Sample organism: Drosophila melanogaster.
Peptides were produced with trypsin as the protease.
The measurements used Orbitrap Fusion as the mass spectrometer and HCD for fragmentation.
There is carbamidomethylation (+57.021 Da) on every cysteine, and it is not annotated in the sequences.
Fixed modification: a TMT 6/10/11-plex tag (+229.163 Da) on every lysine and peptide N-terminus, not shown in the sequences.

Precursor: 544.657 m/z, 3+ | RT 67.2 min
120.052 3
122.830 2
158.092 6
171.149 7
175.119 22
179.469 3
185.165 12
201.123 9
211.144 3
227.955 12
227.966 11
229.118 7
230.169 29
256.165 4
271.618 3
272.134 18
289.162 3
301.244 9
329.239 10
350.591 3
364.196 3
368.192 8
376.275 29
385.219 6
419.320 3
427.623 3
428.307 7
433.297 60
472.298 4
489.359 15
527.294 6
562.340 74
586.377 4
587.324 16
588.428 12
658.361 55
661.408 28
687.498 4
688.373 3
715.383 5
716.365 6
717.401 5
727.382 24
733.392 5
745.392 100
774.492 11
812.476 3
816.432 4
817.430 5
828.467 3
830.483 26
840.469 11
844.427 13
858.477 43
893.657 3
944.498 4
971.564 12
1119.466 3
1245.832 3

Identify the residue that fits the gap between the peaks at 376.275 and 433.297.
Gap 57.022: glycine (G), residue mass 57.021.

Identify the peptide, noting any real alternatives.
1) VVDDSILVEGK (99%)

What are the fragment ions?
  201.123 int SI
  229.118 int VE
  230.169 intact tag
  301.244 a1
  329.239 b1
  376.275 y1
  428.307 b2
  433.297 y2
  562.340 y3
  658.361 b4
  661.408 y4
  717.401 a5
  727.382 b5-H2O
  745.392 b5
  774.492 y5
  830.483 a6
  840.469 b6-H2O
  858.477 b6
  971.564 b7

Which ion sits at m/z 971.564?
The annotation at m/z 971.564 is b7, which stands for the first 7 residues (VVDDSIL), charge 1+.